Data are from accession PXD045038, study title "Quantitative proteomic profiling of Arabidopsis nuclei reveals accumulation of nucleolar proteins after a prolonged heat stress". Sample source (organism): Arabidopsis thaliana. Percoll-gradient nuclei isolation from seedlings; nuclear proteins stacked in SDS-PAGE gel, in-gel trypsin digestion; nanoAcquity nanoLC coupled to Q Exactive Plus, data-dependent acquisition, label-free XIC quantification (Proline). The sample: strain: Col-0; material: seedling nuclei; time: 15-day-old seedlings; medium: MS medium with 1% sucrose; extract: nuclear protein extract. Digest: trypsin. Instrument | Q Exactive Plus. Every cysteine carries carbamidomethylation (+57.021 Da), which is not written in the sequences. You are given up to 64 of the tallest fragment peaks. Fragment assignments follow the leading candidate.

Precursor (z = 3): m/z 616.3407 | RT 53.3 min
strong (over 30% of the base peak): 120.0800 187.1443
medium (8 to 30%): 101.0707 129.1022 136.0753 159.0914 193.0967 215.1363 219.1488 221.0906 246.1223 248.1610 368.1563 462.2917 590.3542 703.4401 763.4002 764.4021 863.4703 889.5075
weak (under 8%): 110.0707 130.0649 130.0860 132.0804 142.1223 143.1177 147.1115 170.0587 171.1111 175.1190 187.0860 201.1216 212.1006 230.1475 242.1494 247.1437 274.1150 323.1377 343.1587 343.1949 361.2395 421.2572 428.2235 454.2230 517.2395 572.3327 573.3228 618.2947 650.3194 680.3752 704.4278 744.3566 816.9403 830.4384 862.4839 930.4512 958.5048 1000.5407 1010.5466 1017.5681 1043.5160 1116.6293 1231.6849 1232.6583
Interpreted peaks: y1 = 147.1115, y2 = 248.1610, y3 = 361.2395, y4 = 462.2917, y5 = 590.3542, y6 = 703.4401, y7 = 889.5075, y8 = 1017.5681, y9 = 1116.6293, y10 = 1231.6849, y11(2+) = 680.3752, y13(2+) = 816.9403, b2 = 215.1363, b7 = 830.4384, b8 = 958.5048, y1-H2O = 129.1022, y1-NH3 = 130.0860, y2-H2O = 230.1475, y5-H2O = 572.3327, y5-NH3 = 573.3228, y8-NH3 = 1000.5407, a2 = 187.1443, int. LS = 201.1216, int. LQ = 242.1494, int. DVQ = 343.1587, int. KDV = 343.1949, int. SWKD = 517.2395, immonium Q = 101.0707, immonium W = 159.0914
Call: TLSWKDVQWLQTITK
ID confidence: 99%
Close rivals: none in contention
Mods: none
Precursor mass error: +0.7 ppm
Matched intensity: 58%
Cleavages seen: 12 of 14
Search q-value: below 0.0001
Order taken from the database: T1-L2, S3-W4